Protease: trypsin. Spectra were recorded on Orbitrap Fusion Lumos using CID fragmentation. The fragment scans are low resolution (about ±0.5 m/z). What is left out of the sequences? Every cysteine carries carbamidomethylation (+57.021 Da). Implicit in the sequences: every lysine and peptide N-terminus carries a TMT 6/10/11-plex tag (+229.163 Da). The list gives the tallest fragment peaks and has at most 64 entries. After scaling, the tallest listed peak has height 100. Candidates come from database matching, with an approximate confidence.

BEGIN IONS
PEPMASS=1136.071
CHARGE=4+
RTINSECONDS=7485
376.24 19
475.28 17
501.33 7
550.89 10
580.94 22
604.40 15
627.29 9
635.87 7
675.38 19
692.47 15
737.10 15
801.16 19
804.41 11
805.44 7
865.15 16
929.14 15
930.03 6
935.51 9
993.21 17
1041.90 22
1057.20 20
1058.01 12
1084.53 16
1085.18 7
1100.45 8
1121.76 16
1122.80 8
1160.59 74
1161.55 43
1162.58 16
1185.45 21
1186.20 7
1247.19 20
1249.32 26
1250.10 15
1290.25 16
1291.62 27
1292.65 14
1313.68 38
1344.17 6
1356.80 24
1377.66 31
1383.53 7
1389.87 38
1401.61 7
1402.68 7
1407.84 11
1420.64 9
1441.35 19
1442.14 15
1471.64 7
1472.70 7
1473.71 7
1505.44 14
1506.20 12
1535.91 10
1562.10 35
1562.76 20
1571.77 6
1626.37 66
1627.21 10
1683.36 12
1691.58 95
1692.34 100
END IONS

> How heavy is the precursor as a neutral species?
Multiplying (m/z − 1.00728) by 4 gives a neutral mass of 4540.255 Da.

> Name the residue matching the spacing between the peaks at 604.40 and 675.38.
The spacing comes out at 70.98. That corresponds to alanine (A), residue mass 71.04.

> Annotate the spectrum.
376.24 is y1; 475.28 is y2; 501.33 is b6^2; 550.89 is b7^2; 580.94 is y8^2; 604.40 is y3; 675.38 is y4; 737.10 is b11^2; 801.16 is b12^2; 804.41 is y5; 805.44 is y5 iso1; 865.15 is b13^2; 929.14 is b14^2; 935.51 is y6; 993.21 is b15^2; 1057.20 is b16^2; 1100.45 is b7; 1160.59 is y8; 1161.55 is y8 iso1; 1185.45 is b18^2; 1249.32 is b19^2; 1291.62 is y9; 1292.65 is y9 iso1; 1377.66 is b21^2; 1402.68 is y10-NH3; 1441.35 is b22^2; 1471.64 is y22^2; 1472.70 is b11; 1473.71 is b11 iso1; 1505.44 is b23^2; 1562.10 is b24^2; 1691.58 is b26^2

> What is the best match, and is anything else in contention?
TQHEEFVTSLAQQQQQQQQQQQQLQMPQMEAEVK - high, 99%

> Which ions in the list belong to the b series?
b6, b7, b11, b12, b13, b14, b15, b16, b18, b19, b21, b22, b23, b24 and b26.

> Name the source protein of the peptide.
Calcium homeostasis endoplasmic reticulum protein (CHERP, Q8IWX8), residues 319 to 352.

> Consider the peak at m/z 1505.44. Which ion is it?
m/z 1505.44 is due to b23^2, that is, the first 23 residues (TQHEEFVTSLAQQQQQQQQQQQQ), charge 2+.

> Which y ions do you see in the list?
y1, y2, y3, y4, y5, y6, y8, y9 and y22.